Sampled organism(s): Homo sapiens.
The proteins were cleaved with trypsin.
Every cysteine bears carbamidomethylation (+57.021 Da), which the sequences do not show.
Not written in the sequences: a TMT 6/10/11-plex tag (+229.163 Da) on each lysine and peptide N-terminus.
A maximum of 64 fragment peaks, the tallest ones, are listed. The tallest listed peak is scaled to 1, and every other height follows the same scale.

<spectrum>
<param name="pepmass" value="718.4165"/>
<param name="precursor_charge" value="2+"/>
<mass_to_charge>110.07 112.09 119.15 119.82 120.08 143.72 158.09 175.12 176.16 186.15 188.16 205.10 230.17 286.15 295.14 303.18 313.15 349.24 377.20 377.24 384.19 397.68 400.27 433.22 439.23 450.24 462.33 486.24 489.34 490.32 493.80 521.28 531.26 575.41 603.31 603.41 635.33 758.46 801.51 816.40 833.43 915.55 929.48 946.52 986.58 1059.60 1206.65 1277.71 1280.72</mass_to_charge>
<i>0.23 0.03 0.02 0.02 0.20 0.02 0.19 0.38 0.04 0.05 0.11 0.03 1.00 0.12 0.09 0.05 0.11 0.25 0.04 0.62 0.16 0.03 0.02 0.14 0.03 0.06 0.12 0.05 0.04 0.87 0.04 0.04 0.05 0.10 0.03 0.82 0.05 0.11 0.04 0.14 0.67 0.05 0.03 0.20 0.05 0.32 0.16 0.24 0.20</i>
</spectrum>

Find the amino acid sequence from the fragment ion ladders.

The precursor at m/z 718.4165 with charge 2+ has a neutral mass of 1434.818 Da.

The y ladder begins at 19.018 (water plus a proton) and is read from the C-terminus:
y1 175.12: +156.10 = R
y? 303.18: +128.06 = a gap (could be Q, or A + G, in either order)
y? 450.24: +147.06 = F
y? 521.28: +71.04 = A
y? 635.33: +114.05 = N
y? 833.43: +198.10 = a gap (could be P + T, in either order)
y? 946.52: +113.09 = L/I
y? 1059.60: +113.08 = L/I
How far from the last y ion to MH+? 376.23 = F with the terminal +229.16

Stepping through the b ions from the N-terminus, beginning from a proton (1.007):
b1 377.24: +376.23 = F with the terminal +229.16
b2 490.32: +113.08 = L/I
b3 603.41: +113.09 = L/I
b5 801.51: +198.10 = a gap (could be P + T, in either order)
b6 915.55: +114.04 = N
b7 986.58: +71.03 = A

The steps fix FLL[gap 198.10]NAF[gap 128.06]R, where a mass stands for residues that they leave open. I and L are not distinguished.

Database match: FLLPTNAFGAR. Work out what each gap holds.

PT accounts for the 198.10 gap (calc. 198.100).
GA accounts for the 128.06 gap (calc. 128.059).
Its calculated mass is 1434.819 Da, and the precursor gives 1434.818.

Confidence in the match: 99%
Peaks accounted for: Imm-R-NH3 at 112.09, Imm-F at 120.08, y1-NH3 at 158.09, y1 at 175.12, FG internal at 205.10, tag ion at 230.17, y3-NH3 at 286.15, PTN-H2O internal at 295.14, y3 at 303.18, PTN internal at 313.15, a1 at 349.24, b1 at 377.24, PTNA internal at 384.19, y4-NH3 at 433.22, y4 at 450.24, a2 at 462.33, b2 at 490.32, y5 at 521.28, PTNAF internal at 531.26, a3 at 575.41, b3 at 603.41, y6 at 635.33, b5 at 801.51, y8-NH3 at 816.40, y8 at 833.43, b6 at 915.55, y9-NH3 at 929.48, y9 at 946.52, b7 at 986.58, y10 at 1059.60